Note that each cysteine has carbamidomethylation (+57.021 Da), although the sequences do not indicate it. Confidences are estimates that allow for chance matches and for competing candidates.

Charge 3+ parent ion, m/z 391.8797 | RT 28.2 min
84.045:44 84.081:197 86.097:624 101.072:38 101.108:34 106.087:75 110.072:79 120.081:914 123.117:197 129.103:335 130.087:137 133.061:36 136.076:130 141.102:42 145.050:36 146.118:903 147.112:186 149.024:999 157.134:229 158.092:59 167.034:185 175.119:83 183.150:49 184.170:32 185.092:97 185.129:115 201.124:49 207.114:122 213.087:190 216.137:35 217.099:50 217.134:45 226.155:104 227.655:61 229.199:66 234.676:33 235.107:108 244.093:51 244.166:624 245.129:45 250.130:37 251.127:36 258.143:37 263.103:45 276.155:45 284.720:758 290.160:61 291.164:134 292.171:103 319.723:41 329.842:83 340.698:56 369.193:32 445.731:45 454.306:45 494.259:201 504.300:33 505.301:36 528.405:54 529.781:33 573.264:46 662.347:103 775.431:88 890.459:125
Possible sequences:
1) FDQSKNPIPK	90%
PTMs: none | Molecular formula: C53H84N14O16 | Monoisotopic mass: 1172.6190 Da | Error: -1.4 ppm | Cleavages seen: 4 of 9 | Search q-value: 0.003 | Protein match: Uncharacterized protein (Esi_0064_0112, D8LRE0) | Protein positions: 30-39 | Neutral mass: 1172.617 Da | Stretches of unproven order: F1-D2, Q3-N6, P7-I8
Peak assignments: 147.11: y1, 244.17: y2, 454.31: y4, 227.66: y4²⁺, 263.10: b2, 129.10: y1-H2O, 130.09: y1-NH3, 226.16: y2-H2O, 235.11: a2, 84.05: Q-NH3 immonium, 84.08: K-NH3 immonium, 86.10: L/I immonium, 101.07: Q immonium, 101.11: K immonium, 120.08: F immonium

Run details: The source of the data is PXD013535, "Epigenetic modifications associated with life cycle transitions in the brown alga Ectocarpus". Species: Ectocarpus siliculosus. Recorded for this sample: strain: Ec32; material: histones from isolated nuclei; extract: acid-extracted histones, SDS-PAGE gel band, protease digest. Digestion enzyme: trypsin. The instrument was Q Exactive HF-X, and the fragmentation method was HCD.